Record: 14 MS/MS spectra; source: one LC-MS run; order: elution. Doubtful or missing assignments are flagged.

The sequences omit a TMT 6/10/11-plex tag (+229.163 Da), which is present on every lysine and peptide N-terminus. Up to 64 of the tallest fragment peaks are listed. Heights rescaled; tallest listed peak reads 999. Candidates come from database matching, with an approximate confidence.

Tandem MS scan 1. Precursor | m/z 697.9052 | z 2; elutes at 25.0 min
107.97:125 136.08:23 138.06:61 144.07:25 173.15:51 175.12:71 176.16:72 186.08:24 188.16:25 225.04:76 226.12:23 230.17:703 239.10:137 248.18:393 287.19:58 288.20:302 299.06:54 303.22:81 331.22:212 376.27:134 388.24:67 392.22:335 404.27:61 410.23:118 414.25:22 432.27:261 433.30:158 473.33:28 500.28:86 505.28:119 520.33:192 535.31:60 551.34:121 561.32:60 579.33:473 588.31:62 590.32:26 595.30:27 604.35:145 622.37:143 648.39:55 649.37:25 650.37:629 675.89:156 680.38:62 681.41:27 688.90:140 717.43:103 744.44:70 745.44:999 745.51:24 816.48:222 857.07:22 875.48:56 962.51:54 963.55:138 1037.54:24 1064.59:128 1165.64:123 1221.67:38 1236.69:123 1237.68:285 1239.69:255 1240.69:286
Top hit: TTFAPQSGK
Chance of being right: 0.99
Close rivals: -
Matched intensity: 55%; Peptide ends: one end was not made by the enzyme
Assignments:
226.12	PQ internal
230.17	whole tag
303.22	a1
331.22	b1
376.27	y1
404.27	a2
414.25	b2-H2O
432.27	b2
433.30	y2
520.33	y3
551.34	a3
561.32	b3-H2O
579.33	b3
622.37	a4
648.39	y4
650.37	b4
688.90	prec-H2O++
745.44	y5
816.48	y6
875.48	b6
962.51	b7
963.55	y7
1064.59	y8

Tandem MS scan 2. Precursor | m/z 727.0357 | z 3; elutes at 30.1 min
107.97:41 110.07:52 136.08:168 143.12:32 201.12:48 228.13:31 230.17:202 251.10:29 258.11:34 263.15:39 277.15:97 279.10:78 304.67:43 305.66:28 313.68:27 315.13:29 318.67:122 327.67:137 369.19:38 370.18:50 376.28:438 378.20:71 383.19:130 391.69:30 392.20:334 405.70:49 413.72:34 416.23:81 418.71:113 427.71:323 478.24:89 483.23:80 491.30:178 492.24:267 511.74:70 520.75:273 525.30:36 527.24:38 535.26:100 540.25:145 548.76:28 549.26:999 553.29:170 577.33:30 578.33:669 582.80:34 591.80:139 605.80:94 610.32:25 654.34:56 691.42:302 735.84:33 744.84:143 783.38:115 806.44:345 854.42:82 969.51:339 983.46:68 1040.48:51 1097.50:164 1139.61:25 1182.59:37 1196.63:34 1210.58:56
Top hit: GEHTEAEGGIYDISN(deam)K
Chance of being right: 0.99
Close rivals: -
Matched intensity: 88%
Assignments:
110.07	imm. H
136.08	imm. Y
201.12	IS internal
228.13	GGI internal
230.17	whole tag
251.10	YD-CO internal
258.11	AEG internal
277.15	b3++
279.10	YD internal
315.13	AEGG internal
318.67	b4-H2O++
327.67	b4++
376.28	y1
383.19	b5-H2O++
392.20	b5++
416.23	b2
418.71	b6-H2O++
427.71	b6++
483.23	b7-H2O++
491.30	y2
492.24	b7++
511.74	b8-H2O++
520.75	b8++
525.30	a3
540.25	b9-H2O++
549.26	b9++
553.29	b3
578.33	y3
605.80	b10++
654.34	b4
691.42	y4
735.84	b12-H2O++
744.84	b12++
783.38	b5
806.44	y5
854.42	b6
969.51	y6
983.46	b7
1040.48	b8
1097.50	b9
1139.61	y8
1182.59	a10
1196.63	y9
1210.58	b10

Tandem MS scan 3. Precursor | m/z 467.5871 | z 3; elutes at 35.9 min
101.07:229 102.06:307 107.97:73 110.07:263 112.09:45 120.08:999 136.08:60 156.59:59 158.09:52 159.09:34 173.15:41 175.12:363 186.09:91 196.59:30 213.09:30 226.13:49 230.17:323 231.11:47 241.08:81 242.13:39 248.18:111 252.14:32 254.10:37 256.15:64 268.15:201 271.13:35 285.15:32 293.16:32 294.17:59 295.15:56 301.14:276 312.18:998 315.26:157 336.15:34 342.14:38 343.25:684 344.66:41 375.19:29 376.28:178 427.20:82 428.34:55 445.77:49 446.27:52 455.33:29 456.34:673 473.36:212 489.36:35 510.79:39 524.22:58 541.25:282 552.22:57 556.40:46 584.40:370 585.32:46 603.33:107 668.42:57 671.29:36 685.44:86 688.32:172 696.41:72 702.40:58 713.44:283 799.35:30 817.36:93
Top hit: LLQEFNDHR
Chance of being right: 0.75
Close rivals: anything else, probability 0.25
Assignments:
101.07	imm. Q
102.06	imm. E
110.07	imm. H
112.09	imm. R-NH3
120.08	imm. F
156.59	y2++
158.09	y1-NH3
175.12	y1
230.17	whole tag
271.13	y4++
294.17	y2-H2O
295.15	y2-NH3
312.18	y2
315.26	a1
336.15	y5-NH3++
343.25	b1
344.66	y5++
427.20	y3
428.34	a2
456.34	b2
524.22	y4-NH3
541.25	y4
556.40	a3
584.40	b3
671.29	y5-NH3
685.44	a4
688.32	y5
696.41	b4-NH3
713.44	b4
799.35	y6-H2O
817.36	y6

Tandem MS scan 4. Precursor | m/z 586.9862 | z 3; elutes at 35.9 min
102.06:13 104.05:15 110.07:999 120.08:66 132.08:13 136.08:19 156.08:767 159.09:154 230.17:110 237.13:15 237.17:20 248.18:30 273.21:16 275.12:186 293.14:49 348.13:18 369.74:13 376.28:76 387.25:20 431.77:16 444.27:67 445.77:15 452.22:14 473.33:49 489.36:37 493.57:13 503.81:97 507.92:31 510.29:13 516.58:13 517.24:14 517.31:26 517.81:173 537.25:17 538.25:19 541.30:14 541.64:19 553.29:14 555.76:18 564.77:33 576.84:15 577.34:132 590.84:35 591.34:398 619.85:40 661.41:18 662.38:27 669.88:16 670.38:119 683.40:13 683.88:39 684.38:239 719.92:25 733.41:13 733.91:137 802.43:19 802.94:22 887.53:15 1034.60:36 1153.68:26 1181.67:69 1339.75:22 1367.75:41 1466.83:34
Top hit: KGENFFWVHH
Chance of being right: 0.99
Close rivals: -
Matched intensity: 75%; Peptide ends: one end was not made by the enzyme
Assignments:
102.06	imm. E
110.07	imm. H
120.08	imm. F
156.08	y1
159.09	imm. W
230.17	whole tag
237.13	VH internal
275.12	y2-H2O
293.14	y2
387.25	b3++
444.27	b4++
517.81	b5++
591.34	b6++
684.38	b7++
733.91	b8++
887.53	b4
1034.60	b5
1153.68	a6
1181.67	b6
1339.75	a7
1367.75	b7
1466.83	b8

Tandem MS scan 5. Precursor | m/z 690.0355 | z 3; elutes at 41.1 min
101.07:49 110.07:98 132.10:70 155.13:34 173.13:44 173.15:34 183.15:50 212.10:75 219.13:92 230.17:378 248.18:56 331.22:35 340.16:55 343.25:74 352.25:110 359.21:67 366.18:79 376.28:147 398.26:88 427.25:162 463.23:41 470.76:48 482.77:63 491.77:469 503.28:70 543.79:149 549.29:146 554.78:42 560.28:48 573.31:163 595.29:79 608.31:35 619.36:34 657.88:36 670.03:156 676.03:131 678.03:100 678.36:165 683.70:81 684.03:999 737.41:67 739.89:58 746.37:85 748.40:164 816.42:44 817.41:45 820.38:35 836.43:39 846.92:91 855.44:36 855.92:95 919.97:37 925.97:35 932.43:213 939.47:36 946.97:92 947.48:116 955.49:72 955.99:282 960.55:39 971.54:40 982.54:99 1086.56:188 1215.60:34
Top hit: EVDRLEDELVNEK plus a sodium ion in place of a proton (+21.982 Da), site not determined
Chance of being right: 0.90
Close rivals: -
Assignments:
230.17	whole tag
331.22	a1
359.21	b1
376.28	y1
427.25	y5++
482.77	y6-H2O++
491.77	y6++
543.79	b7++
549.29	y7++
573.31	b3
608.31	b8++
684.03	prec-H2O+++
739.89	y10-NH3++
748.40	y10++
846.92	b12++
855.44	y12++
971.54	b6
982.54	y6
1086.56	b7
1215.60	b8

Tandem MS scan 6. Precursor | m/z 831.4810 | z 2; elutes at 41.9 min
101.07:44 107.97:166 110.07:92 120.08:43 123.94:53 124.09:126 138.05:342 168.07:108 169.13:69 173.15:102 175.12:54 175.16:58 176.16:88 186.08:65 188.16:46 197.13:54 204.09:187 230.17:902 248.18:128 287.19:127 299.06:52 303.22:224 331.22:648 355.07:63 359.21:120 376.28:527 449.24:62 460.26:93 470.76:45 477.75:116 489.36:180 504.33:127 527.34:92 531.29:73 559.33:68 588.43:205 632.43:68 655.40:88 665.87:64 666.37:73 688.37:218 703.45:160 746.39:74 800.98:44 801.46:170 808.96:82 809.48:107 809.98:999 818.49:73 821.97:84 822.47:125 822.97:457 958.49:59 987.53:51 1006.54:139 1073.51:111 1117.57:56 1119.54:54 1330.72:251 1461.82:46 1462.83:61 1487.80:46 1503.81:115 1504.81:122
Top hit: TPVQGMDDVLK isolated at M+1
Chance of being right: 0.90
Close rivals: -
Matched intensity: 44%
Assignments:
101.07	imm. Q
230.17	whole tag
303.22	a1
331.22	b1
376.28	y1
489.36	y2
527.34	b3
588.43	y3
655.40	b4
665.87	y10++
666.37	y10++ isotope
703.45	y4
801.46	y5-NH3
821.97	prec-H2O++
822.47	prec-H2O++ isotope
958.49	b7
1006.54	y7
1073.51	b8
1117.57	y8-NH3
1330.72	y10

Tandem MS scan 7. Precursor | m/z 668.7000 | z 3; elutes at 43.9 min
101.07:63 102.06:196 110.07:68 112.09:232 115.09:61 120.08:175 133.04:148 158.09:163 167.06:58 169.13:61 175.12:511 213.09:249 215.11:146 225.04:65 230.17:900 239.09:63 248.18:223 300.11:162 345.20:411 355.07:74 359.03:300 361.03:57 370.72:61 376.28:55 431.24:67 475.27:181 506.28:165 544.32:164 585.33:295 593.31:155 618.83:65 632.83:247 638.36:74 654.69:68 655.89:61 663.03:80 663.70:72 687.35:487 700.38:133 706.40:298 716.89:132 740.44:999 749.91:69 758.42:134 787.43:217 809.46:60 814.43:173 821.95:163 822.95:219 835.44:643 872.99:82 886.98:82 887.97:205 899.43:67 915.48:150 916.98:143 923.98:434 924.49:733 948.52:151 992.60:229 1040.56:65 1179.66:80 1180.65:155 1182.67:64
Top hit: no reliable match

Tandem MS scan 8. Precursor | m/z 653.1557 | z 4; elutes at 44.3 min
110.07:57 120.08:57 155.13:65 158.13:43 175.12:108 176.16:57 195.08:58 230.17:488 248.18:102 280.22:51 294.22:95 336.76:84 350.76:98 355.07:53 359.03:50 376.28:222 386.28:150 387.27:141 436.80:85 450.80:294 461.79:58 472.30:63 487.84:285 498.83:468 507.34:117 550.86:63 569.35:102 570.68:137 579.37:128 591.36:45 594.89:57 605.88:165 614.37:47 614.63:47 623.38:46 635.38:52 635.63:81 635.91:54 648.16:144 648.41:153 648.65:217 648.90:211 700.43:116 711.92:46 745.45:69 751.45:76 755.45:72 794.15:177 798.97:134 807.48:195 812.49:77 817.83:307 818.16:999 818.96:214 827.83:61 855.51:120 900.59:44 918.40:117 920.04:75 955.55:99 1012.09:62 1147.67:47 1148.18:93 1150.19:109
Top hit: KLAELSGIEVDQIKK + a sodium ion in place of a proton (+21.982 Da) (site open)
Chance of being right: 0.90
Close rivals: -
Assignments:
230.17	whole tag
294.22	b1++
350.76	b2++
376.28	y1
386.28	b3++
450.80	b4++
487.84	y4++
498.83	b5-NH3++
507.34	b5++
550.86	b6++
570.68	y11+++
579.37	b7++
594.89	y6++
635.91	b8++
648.65	prec-H2O++++
648.90	prec-NH3++++
745.45	b14+++
755.45	y9++
798.97	y10++
855.51	y11++
900.59	b4
920.04	y12++
955.55	y13++
1012.09	y14++

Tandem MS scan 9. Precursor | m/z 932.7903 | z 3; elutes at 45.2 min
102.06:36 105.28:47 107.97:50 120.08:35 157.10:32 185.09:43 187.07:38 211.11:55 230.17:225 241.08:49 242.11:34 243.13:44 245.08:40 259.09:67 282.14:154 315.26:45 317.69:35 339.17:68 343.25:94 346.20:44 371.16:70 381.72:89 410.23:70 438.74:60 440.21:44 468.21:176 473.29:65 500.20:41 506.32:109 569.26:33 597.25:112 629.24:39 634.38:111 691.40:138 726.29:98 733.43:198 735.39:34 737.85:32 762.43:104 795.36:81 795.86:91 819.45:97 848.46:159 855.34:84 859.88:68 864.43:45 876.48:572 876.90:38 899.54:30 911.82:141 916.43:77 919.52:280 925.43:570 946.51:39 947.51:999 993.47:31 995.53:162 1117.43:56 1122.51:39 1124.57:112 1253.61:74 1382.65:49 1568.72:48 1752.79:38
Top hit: LYQGAGGAPP(ox)AGEEEEFDKDEL
Chance of being right: 0.70
Close rivals: anything else, probability 0.30
Assignments:
102.06	imm. E
120.08	imm. F
157.10	P(ox)A-CO internal
185.09	P(ox)A internal
187.07	GE internal
211.11	PP(ox) internal
230.17	whole tag
241.08	EE-H2O internal
242.11	P(ox)AG internal
243.13	y2-H2O
245.08	DE internal
259.09	EE internal
282.14	APP(ox) internal
315.26	a1
339.17	GAPP(ox) internal
343.25	b1
371.16	P(ox)AGE internal
468.21	PP(ox)AGE internal
473.29	DK internal
500.20	P(ox)AGEE internal
506.32	b2
597.25	PP(ox)AGEE internal
629.24	P(ox)AGEEE internal
634.38	b3
691.40	b4
733.43	y4
735.39	FDKD internal
762.43	b5
819.45	b6
848.46	y5
876.48	b7
876.90	y13++
916.43	y14-H2O++
919.52	a8
925.43	y14++
947.51	b8
995.53	y6
1124.57	y7
1253.61	y8
1382.65	y9
1568.72	y11
1752.79	y13

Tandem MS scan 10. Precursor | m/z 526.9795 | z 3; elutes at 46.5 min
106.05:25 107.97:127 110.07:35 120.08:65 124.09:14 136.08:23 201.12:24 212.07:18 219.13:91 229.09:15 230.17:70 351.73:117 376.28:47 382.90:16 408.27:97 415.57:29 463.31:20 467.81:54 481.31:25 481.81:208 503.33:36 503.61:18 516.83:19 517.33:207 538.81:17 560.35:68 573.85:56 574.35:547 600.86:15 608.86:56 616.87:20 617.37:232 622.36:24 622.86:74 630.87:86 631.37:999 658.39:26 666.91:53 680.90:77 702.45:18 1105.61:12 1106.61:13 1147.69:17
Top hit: KDLFANNVLS
Chance of being right: 0.99
Close rivals: -
Matched intensity: 70%; Peptide ends: one end was not made by the enzyme
Assignments:
106.05	y1
120.08	imm. F
201.12	y2-H2O
219.13	y2
229.09	NN internal
230.17	whole tag
351.73	b2++
408.27	b3++
481.81	b4++
517.33	b5++
574.35	b6++
622.36	b7-H2O++
622.86	b7-NH3++
631.37	b7++
680.90	b8++
702.45	b2
1147.69	b6

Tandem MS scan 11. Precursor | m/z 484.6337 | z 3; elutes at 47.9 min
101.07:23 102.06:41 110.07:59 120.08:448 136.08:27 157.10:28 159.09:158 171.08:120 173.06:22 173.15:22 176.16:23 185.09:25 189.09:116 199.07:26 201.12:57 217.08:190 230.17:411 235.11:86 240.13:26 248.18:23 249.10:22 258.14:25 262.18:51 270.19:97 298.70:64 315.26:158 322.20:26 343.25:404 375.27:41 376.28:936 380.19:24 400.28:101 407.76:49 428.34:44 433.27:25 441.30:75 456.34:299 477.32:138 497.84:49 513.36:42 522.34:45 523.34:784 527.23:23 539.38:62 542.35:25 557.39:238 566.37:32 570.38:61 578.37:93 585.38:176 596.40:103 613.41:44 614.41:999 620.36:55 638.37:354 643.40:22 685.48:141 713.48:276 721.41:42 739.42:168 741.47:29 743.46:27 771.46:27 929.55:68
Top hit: IITGVTN(deam)FK
Chance of being right: 0.99
Close rivals: -
Matched intensity: 77%
Assignments:
120.08	imm. F
157.10	GV internal
189.09	TN(deam)-CO internal
199.07	TN(deam)-H2O internal
201.12	VT internal
217.08	TN(deam) internal
230.17	whole tag
240.13	TGV-H2O internal
258.14	TGV internal
262.18	y2++
315.26	a1
343.25	b1
376.28	y1
428.34	a2
456.34	b2
523.34	y2
539.38	b3-H2O
557.39	b3
596.40	b4-H2O
614.41	b4
620.36	y3-H2O
638.37	y3
685.48	a5
713.48	b5
721.41	y4-H2O
739.42	y4
929.55	b7

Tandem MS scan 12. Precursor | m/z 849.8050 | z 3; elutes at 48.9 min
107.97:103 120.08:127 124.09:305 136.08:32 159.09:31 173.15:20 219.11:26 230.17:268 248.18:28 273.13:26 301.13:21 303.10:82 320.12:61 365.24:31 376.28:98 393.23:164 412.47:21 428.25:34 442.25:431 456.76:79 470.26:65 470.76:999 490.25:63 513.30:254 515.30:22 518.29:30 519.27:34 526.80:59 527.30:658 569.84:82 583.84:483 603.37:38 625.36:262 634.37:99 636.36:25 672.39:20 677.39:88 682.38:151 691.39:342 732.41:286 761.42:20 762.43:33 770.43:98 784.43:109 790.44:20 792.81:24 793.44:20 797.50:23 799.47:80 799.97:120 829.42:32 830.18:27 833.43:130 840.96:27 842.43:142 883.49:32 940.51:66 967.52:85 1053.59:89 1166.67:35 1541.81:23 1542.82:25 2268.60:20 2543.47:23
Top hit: unknown

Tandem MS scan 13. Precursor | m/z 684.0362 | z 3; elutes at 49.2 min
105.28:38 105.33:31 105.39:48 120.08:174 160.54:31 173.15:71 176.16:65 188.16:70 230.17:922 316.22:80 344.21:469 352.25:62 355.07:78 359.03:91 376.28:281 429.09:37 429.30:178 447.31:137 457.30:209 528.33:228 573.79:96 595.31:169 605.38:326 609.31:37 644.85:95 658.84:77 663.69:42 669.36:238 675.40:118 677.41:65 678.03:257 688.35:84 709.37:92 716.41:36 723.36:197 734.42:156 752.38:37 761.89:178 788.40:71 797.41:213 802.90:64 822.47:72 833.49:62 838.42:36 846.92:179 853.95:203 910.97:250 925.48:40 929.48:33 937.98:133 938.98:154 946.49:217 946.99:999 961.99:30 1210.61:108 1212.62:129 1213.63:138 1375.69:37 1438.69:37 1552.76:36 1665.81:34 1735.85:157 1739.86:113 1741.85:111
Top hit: no confident match

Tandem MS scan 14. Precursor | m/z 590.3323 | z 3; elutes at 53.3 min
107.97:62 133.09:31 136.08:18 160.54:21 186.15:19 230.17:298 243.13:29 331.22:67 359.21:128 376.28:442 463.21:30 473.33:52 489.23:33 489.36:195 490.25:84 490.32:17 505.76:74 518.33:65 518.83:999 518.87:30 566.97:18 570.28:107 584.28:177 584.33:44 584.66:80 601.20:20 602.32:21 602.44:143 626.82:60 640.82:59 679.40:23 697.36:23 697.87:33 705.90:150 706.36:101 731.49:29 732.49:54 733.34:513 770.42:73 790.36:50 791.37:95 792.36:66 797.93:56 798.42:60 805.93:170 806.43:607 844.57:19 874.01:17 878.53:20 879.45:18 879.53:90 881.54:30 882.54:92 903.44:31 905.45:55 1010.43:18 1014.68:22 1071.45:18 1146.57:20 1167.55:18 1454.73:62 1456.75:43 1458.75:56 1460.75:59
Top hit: EMQDGILELIK, carrying a sodium ion in place of a proton (+21.982 Da) at an undetermined site
Chance of being right: 0.90
Close rivals: -
Assignments:
230.17	whole tag
331.22	a1
359.21	b1
376.28	y1
489.36	y2
490.25	b2
490.32	y6++
518.83	y7++
584.33	prec-H2O+++
584.66	prec-NH3+++
602.44	y3
705.90	y10++
733.34	b4
790.36	b5
903.44	b6
1167.55	b8

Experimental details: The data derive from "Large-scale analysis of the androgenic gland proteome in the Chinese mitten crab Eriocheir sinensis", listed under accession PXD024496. Material from Eriocheir sinensis was analysed. Experimental condition: material: androgenic gland. Proteolysis: trypsin. The spectra come from Q Exactive HF, and fragmentation was by HCD.